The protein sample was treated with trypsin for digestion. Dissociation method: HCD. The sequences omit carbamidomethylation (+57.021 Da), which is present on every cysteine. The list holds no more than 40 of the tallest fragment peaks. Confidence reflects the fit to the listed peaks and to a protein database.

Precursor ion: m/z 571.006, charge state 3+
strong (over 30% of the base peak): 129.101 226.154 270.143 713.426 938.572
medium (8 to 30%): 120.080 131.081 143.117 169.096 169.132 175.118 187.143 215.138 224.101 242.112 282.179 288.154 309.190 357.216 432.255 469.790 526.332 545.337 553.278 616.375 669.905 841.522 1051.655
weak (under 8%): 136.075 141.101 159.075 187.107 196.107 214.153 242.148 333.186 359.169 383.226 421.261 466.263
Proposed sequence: GTTITSVLPKPALVASR, very high
Modifications: none
Chemical formula: C76H135N21O23
Matched intensity: 76%
Bonds covered: 11 of 16
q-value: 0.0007
Ions assigned: 713.426 y(7) | 938.572 y(9) | 226.154 int PK | 270.143 int TSV-H2O | 187.143 int TI-CO | 242.112 b(3)-H2O | 669.905 y(13)(2+) | 175.118 y(1) | 288.154 int TSV | 545.337 y(5) | 357.216 y(7)(2+) | 215.138 int TI | 1051.655 y(10) | 432.255 y(4) | 131.081 a(2) | 469.790 y(9)(2+) | 616.375 y(6) | 169.096 int PA | 526.332 y(10)(2+) | 282.179 int PAL | 841.522 y(8) | 159.075 b(2) | 333.186 y(3) | 421.261 y(8)(2+) | 187.107 int SV | 141.101 int PA-CO